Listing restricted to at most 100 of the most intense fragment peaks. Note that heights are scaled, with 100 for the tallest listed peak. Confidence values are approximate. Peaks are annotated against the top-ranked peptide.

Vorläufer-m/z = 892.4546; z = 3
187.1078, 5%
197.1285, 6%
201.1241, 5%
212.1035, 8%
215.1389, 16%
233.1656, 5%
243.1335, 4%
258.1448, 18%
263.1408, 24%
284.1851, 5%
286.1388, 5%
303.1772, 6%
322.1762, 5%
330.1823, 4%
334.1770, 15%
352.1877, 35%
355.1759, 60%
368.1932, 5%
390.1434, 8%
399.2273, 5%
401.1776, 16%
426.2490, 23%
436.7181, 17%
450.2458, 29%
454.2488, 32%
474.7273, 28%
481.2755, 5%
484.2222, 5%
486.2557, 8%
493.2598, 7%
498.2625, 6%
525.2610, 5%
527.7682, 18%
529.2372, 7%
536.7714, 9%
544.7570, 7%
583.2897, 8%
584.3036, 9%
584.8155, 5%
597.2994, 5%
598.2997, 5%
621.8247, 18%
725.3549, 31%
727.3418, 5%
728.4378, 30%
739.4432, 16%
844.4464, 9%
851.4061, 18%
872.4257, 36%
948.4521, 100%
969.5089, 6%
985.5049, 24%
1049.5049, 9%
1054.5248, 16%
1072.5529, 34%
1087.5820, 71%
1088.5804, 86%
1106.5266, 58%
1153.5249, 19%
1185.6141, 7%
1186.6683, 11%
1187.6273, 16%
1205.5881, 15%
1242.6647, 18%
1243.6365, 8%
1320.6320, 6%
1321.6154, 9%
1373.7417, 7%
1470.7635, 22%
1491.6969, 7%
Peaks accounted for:
197.1285: internal-PV
201.1241: internal-LS
212.1035: internal-PGG
258.1448: internal-SLG
286.1388: internal-GLD
399.2273: internal-LGLD
401.1776: b3
436.7181: b8++
450.2458: y4
474.7273: y10++
493.2598: b9++
525.2610: y11++
527.7682: b10-H2O++
529.2372: b5
536.7714: b10++
544.7570: y12-H2O++
584.3036: b11-H2O++
621.8247: b12++
725.3549: b7
851.4061: y9
872.4257: b8
948.4521: y10
985.5049: b9
1049.5049: y11
1054.5248: b10-H2O
1072.5529: b10
1106.5266: y12
1185.6141: b11
1205.5881: y13
1242.6647: b12
1320.6320: y14
1470.7635: b14
Proposed sequence: REDGAPVFLSLGLDVGTPGGTADAFGR
Probability correct: 0.99
Error: +2.6 ppm
Matched intensity: 51%
Backbone bonds with an ion: 15 of 26
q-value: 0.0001
Observed mass: 2674.342 Da
Order taken from the database: R1-D3, G4-A5, P6-V7, G19-D23, A24-R27

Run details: Material from Myxococcus xanthus DK 1622 was analysed. Sample conditions: strain: DK1622 derivative. The digesting enzyme was trypsin. The spectra were recorded on Q Exactive.